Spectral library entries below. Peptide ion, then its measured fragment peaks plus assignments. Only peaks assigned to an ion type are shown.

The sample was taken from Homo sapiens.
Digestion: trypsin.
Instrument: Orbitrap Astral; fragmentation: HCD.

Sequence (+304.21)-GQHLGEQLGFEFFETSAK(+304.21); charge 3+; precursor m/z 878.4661
110.071 10 immonium H
277.116 18 int FE
305.214 18 whole tag
314.179 43 b3 2+
370.720 17 b4 2+
390.226 15 b5-H2O 2+
399.232 24 b5 2+
424.185 25 int FEF
451.321 26 y1
463.752 34 b6 2+
490.295 34 b2
522.358 36 y2
527.781 100 b7 2+
599.357 23 a3
612.834 45 b9 2+
627.351 31 b3
686.371 47 b10 2+
692.422 8 y4-H2O
710.438 28 y4
740.435 11 b4
750.890 54 b11 2+
1690.867 9 y12-NH3
Confidence: firm, 99%

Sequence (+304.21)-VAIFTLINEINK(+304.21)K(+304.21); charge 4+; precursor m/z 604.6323
120.080 26 immonium F
404.280 45 b1
475.322 45 b2
499.336 44 y3 2+
555.875 100 y4 2+
588.401 78 b3
724.952 24 y7-H2O 2+
733.956 32 y7 2+
818.515 25 b5-H2O
836.523 79 b5
921.601 17 a6
949.605 24 b6
Confidence: firm, 99%